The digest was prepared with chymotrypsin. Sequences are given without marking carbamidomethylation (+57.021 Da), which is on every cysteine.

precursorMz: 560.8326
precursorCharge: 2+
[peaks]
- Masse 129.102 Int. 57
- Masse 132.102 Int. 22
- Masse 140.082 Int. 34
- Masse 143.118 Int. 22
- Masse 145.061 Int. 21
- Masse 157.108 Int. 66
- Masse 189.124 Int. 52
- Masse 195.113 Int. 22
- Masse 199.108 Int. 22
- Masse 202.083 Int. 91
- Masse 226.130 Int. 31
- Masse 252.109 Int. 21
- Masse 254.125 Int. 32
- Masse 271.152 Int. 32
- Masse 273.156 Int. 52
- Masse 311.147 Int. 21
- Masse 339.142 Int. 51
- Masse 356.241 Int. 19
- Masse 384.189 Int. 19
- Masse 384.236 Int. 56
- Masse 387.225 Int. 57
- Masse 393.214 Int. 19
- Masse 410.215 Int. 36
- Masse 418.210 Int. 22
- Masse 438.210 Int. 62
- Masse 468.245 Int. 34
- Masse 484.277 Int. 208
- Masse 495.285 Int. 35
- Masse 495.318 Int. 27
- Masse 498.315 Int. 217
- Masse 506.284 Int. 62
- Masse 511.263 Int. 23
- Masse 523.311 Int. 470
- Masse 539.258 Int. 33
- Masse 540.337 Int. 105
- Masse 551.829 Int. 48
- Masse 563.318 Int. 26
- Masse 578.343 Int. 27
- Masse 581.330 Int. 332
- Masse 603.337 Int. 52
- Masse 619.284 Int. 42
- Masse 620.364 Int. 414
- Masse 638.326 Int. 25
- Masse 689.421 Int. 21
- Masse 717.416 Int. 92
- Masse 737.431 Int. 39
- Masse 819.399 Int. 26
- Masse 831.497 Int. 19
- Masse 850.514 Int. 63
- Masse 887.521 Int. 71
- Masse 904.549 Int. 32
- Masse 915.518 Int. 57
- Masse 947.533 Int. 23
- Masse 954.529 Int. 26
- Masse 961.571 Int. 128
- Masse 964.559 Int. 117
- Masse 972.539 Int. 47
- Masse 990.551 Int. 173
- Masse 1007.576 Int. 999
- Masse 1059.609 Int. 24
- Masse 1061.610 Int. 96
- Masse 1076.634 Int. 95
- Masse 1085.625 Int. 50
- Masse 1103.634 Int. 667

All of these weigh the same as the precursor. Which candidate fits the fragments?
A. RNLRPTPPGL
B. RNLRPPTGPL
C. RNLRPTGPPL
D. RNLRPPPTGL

It's D: RNLRPPPTGL.

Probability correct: 0.99
Explained peaks: 523.311 is b4-NH3; 620.364 is b5-NH3; 581.330 is y6; 484.277 is y5; 964.559 is y9; 540.337 is b4; 717.416 is b6-NH3; 850.514 is y8; 387.225 is y4; 915.518 is b8-NH3; 384.236 is b3; 189.124 is y2; 551.829 is parent-H2O^2; 972.539 is b9-NH3; 737.431 is y7; 495.285 is b9^2; 271.152 is b2; 254.125 is b2-NH3; 563.318 is y6-H2O; 947.533 is y9-NH3; 132.102 is y1; 831.497 is b7; 356.241 is a3; 393.214 is internal PPPT